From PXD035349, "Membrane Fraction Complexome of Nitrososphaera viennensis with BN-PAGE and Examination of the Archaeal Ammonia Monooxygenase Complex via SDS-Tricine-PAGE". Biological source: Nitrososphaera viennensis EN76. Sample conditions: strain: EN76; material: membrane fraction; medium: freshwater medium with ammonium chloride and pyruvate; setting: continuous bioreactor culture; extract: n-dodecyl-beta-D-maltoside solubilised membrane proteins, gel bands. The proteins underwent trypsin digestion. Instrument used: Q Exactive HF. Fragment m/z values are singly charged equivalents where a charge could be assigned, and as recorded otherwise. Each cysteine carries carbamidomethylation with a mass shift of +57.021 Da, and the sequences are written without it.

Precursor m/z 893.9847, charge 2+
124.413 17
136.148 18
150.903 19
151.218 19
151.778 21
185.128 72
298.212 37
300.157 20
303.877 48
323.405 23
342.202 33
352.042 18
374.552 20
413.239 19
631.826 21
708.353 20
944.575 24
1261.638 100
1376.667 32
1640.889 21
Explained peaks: y6 708.353 | y12 1261.638 | y13 +D 1376.667 | b2 +IA 185.128 | b3 +I 298.212 | internal-IID 342.202 | internal-AIID 413.239
First choice: IAIIDPATGNITEYAPK (high, 90%)
Modified residues: none; Monoisotopic mass: 1785.9513 Da; Mass error: +2.0 ppm; Explained intensity: 52%; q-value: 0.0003; Protein: Copper resistance protein CopC/CopD (NVIE_014310, A0A060HR63); Location: 781-797; Protein's organism: Nitrososphaera viennensis; Measured neutral mass: 1785.955 Da; Order not fixed by the main ion series: I1-A2, P6-I11, T12-K17